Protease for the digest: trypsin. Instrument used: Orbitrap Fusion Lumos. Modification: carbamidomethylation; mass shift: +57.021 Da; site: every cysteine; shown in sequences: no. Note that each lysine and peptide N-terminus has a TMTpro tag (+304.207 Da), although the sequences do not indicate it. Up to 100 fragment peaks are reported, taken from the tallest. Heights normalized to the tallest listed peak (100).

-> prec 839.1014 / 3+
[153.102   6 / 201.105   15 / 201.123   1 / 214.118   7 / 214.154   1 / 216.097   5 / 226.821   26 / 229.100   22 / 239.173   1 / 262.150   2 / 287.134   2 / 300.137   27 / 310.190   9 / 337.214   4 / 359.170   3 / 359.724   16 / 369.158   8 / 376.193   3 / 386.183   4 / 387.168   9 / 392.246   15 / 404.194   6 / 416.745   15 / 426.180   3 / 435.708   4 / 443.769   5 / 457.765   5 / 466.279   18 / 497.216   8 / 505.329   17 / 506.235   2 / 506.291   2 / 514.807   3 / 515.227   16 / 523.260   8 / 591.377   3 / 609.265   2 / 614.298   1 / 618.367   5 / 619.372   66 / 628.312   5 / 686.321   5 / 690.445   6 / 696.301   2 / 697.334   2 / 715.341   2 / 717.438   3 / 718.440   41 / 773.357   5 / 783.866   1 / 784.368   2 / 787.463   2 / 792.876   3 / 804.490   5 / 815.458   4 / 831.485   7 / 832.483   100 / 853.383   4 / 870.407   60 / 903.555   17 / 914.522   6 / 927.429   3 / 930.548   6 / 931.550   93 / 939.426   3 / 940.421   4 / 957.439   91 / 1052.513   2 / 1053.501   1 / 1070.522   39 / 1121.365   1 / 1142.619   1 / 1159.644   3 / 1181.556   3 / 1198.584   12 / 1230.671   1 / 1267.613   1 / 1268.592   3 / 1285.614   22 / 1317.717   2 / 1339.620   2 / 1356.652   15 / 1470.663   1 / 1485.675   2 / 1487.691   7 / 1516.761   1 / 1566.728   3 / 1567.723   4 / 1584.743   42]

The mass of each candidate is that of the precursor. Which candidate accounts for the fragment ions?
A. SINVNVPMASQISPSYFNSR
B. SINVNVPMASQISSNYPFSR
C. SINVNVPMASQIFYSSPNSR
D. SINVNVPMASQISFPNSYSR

Answer: A
Ion types: b and y; matched: 24 for A, 20 for B, 19 for C and 20 for D.

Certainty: firm
Peak annotations: 201.105 [int PM-CO], 201.123 [int IS], 214.118 [int NV], 216.097 [int SQ], 229.100 [int PM], 262.150 [y2+], 287.134 [int ASQ], 300.137 [int PMA], 359.170 [y3-NH3+], 376.193 [y3+], 387.168 [int PMAS], 392.246 [b1+], 435.708 [y7++], 505.329 [b2+], 506.235 [y4-NH3+], 515.227 [int PMASQ], 523.260 [y4+], 591.377 [a3+], 609.265 [int PSYFN], 619.372 [b3+], 628.312 [int PMASQI], 686.321 [y5+], 690.445 [a4+], 696.301 [int PSYFNS], 718.440 [b4+], 773.357 [y6+], 783.866 [y14-H2O++], 784.368 [y14-NH3++], 792.876 [y14++], 804.490 [a5+], 815.458 [b5-NH3+], 832.483 [b5+], 853.383 [y7-NH3+], 870.407 [y7+], 903.555 [a6+], 914.522 [b6-NH3+], 931.550 [b6+], 939.426 [y8-H2O+], 940.421 [y8-NH3+], 957.439 [y8+], 1052.513 [y9-H2O+], 1053.501 [y9-NH3+], 1070.522 [y9+], 1142.619 [b8-NH3+], 1159.644 [b8+], 1181.556 [y10-NH3+], 1198.584 [y10+], 1230.671 [b9+], 1267.613 [y11-H2O+], 1268.592 [y11-NH3+], 1285.614 [y11+], 1317.717 [b10+], 1339.620 [y12-NH3+], 1356.652 [y12+], 1470.663 [y13-NH3+], 1487.691 [y13+], 1566.728 [y14-H2O+], 1567.723 [y14-NH3+], 1584.743 [y14+]